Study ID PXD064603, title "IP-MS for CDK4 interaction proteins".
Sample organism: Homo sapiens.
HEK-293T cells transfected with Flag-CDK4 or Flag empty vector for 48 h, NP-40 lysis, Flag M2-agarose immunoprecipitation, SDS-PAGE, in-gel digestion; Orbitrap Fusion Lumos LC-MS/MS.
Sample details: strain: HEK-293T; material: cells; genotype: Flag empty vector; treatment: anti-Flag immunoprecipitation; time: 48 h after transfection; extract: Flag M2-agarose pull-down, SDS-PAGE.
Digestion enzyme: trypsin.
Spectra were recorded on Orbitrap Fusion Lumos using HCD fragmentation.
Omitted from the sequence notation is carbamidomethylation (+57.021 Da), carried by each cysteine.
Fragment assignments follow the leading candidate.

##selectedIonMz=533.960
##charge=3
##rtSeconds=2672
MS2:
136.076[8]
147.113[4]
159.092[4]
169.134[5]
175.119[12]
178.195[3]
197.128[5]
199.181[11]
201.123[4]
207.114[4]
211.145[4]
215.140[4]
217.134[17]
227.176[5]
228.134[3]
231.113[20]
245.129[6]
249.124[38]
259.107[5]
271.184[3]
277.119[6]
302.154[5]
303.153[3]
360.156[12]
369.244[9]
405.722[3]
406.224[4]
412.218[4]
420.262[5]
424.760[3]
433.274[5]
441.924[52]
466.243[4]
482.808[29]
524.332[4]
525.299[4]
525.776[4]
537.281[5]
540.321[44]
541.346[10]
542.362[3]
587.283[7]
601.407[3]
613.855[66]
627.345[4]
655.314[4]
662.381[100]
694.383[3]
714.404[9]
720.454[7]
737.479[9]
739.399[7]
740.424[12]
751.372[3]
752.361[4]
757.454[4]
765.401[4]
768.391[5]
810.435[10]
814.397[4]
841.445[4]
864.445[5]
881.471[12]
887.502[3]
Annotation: 169.13 [int(PV-CO)], 175.12 [y_1], 197.13 [int(PV)], 211.15 [int(PL)], 217.13 [int(FP-CO)], 228.13 [int(VQ)], 245.13 [int(FP)], 249.12 [a_2], 259.11 [b_2-H2O], 271.18 [y_4(2+)], 277.12 [b_2], 360.16 [int(PFD)], 369.24 [y_6(2+)], 424.76 [y_7-NH3(2+)], 433.27 [y_7(2+)], 441.92 [y_11(3+)], 482.81 [y_8(2+)], 524.33 [y_4-NH3], 540.32 [y_9(2+)], 587.28 [int(PFDVQ)], 613.86 [y_10(2+)], 662.38 [y_11(2+)], 720.45 [y_6-NH3], 737.48 [y_6]
Best candidate: EFPFDVQPVPLRR
Probability correct: 99%
Other candidates: none found
PTMs: none; Theoretical neutral mass: 1598.8569 Da; Explained intensity: 67%; Backbone bonds with an ion: 8 of 12; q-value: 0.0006; From protein: Axin interactor, dorsalization-associated protein (AIDA, Q96BJ3); Protein's organism: Homo sapiens; Order taken from the database: E1-F2, P8-V9, P10-R12